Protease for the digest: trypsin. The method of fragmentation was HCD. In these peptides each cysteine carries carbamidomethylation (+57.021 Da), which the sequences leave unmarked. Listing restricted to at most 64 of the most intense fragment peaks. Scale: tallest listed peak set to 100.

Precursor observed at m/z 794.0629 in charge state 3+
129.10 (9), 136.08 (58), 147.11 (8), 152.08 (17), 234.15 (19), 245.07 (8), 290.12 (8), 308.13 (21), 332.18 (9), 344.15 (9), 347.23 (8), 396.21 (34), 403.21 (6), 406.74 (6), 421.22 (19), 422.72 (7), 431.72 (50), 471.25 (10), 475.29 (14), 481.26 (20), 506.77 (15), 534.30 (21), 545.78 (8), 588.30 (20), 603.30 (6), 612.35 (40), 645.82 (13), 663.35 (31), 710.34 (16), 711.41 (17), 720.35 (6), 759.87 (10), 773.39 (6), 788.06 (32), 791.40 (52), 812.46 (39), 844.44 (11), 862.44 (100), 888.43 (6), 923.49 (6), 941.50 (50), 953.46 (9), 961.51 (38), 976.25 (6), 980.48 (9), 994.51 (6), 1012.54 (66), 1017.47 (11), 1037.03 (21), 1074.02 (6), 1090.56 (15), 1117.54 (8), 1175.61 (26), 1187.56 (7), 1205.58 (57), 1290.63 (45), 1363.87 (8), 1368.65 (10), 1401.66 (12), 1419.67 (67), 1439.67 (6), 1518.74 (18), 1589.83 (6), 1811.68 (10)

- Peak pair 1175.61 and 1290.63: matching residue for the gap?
  Spacing 115.02 -> aspartate (D), residue mass 115.03.

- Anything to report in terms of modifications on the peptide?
  Yes. Modification list: acetylation on the N-terminus.

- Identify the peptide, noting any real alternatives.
  (+42.01)-HQILEQAVEDYAETVHQLSK
Assignment confidence: 99%
Competing matches: n/a

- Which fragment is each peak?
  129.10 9 y1-H2O
136.08 58 immonium Y
147.11 8 y1
152.08 17 a1
234.15 19 y2
245.07 8 int(ED)
290.12 8 b2-H2O
308.13 21 b2
332.18 9 b5++
344.15 9 n/a
347.23 8 y3
396.21 34 b6++
403.21 6 b3-H2O
406.74 6 y7++
421.22 19 b3
422.72 7 b7-H2O++
431.72 50 b7++
471.25 10 y8++
475.29 14 y4
481.26 20 b8++
506.77 15 y9++
534.30 21 b4
545.78 8 b9++
588.30 20 y10++
603.30 6 b10++
612.35 40 y5
645.82 13 y11++
663.35 31 b5
710.34 16 y12++
711.41 17 y6
720.35 6 b12++
759.87 10 y13++
773.39 6 b6-H2O
788.06 32 prec-H2O+++
791.40 52 b6
812.46 39 y7
844.44 11 b7-H2O
862.44 100 b7
888.43 6 n/a
923.49 6 y8-H2O
941.50 50 y8
953.46 9 b16++
961.51 38 b8
976.25 6 n/a
980.48 9 y17++
994.51 6 n/a
1012.54 66 y9
1017.47 11 b17++
1037.03 21 y18++
1074.02 6 b18++
1090.56 15 b9
1117.54 8 b19++
1175.61 26 y10
1187.56 7 b10-H2O
1205.58 57 b10
1290.63 45 y11
1363.87 8 n/a
1368.65 10 b11
1401.66 12 y12-H2O
1419.67 67 y12
1439.67 6 b12
1518.74 18 y13
1589.83 6 n/a
1811.68 10 n/a

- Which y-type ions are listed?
  y1, y2, y3, y4, y5, y6, y7, y8, y9, y10, y11, y12, y13, y17 and y18.

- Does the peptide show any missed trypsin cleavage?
  No.

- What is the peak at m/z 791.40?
  At m/z 791.40 the ion is b6, which denotes the first 6 residues (HQILEQ), charge 1+.